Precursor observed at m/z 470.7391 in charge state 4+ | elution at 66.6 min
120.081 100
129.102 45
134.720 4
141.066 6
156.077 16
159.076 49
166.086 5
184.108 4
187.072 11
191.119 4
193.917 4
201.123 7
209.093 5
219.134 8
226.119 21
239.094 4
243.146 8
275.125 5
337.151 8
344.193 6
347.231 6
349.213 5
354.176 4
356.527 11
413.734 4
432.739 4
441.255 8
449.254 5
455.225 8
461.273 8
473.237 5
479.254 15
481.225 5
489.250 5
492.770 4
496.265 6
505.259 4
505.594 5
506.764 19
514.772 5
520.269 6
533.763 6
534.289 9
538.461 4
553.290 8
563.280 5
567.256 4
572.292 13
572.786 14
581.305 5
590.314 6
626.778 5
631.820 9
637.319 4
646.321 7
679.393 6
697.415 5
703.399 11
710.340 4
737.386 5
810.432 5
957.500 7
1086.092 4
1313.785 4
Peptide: DAFGKKVHEMFENKTV [probable, 90%]
PTMs: none
Formula: C84H130N22O25S
Error: -1.3 ppm
Protein: [histone H3]-lysine(4) N-trimethyltransferase (LOC113503142, A0A7E5WK94)
Protein positions: 169-184
Fragment assignments: 120.081 is immonium F, 159.076 is a2, 187.072 is b2, 201.123 is y2-H2O, 219.134 is y2, 344.193 is int. NKT, 347.231 is y3, 461.273 is y4, 473.237 is int. ENKT, 506.764 is b9²⁺, 563.280 is b10-H2O²⁺, 572.292 is b10²⁺, 590.314 is y5, 710.340 is b12²⁺, 737.386 is y6

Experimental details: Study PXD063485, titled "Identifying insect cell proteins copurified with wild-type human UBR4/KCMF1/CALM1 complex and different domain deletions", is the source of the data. Derived from Trichoplusia ni. Human UBR4/KCMF1/CALM1 E4 ubiquitin ligase complexes (wild type and deletions of the KCMF1 ZZ-DZB domain, the UBR4 BS2 domain or the UBR4 UBL domain) were purified from insect cells. LC-MS identified insect proteins that copurify with the complexes, looking for proteins lost on domain deletion. Digests with three proteases were used to map the native N-termini of the copurified proteins. Each run is a combined search result covering several complex variants. Sample conditions: strain: High Five cells; material: purified recombinant human UBR4/KCMF1/CALM1 complex with copurified insect proteins; extract: HisTrap affinity and size-exclusion purification. Digestion protease: Asp-N. Acquisition details: instrument Orbitrap Exploris 480, fragmentation HCD.